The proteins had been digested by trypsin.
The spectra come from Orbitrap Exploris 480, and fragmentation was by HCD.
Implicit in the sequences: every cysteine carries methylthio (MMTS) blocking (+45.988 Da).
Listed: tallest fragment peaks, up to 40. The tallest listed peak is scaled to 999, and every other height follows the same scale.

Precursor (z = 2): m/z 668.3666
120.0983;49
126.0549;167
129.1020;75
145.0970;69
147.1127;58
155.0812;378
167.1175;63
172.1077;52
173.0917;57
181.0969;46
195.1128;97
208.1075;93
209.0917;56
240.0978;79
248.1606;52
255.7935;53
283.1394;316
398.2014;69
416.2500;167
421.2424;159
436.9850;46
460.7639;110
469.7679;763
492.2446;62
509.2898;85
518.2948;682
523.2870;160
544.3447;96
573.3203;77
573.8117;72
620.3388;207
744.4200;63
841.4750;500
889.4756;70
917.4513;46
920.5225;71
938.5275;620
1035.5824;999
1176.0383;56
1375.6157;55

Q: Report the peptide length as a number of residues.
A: Number of residues: 13.

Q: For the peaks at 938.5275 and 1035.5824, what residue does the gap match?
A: A difference of 97.0549 is observed; it matches proline (P), residue mass 97.0528.

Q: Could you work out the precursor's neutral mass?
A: From (m/z − 1.00728) × 2 we get 1334.719 Da.

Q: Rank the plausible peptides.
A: ATQPPPAEKPATK - near certain, 99%

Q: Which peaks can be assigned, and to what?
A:
y1 147.1127
y2 248.1606
y4 416.2500
y5 544.3447
y7 744.4200
y8 841.4750
y8^2 421.2424
y9 938.5275
y9^2 469.7679
y10 1035.5824
y10^2 518.2948
b2 173.0917
b4 398.2014
y1-H2O 129.1020
y9-H2O 920.5225
y9-H2O^2 460.7639
y10-H2O^2 509.2898
y11-H2O^2 573.3203
y11-NH3^2 573.8117
b2-H2O 155.0812
b3-H2O 283.1394
a2 145.0970
int. PP-CO 167.1175
int. PP 195.1128
int. PPPAE 492.2446
int. PPAEK 523.2870
int. PPPAEK 620.3388

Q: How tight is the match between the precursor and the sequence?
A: The expected m/z is 668.3670, making the error -0.6 ppm.

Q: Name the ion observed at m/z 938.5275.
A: m/z: 938.5275 | Ion: y9 | Description: the last 9 residues (PPAEKPATK), charge 1+

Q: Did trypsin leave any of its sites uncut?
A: No missed cleavages.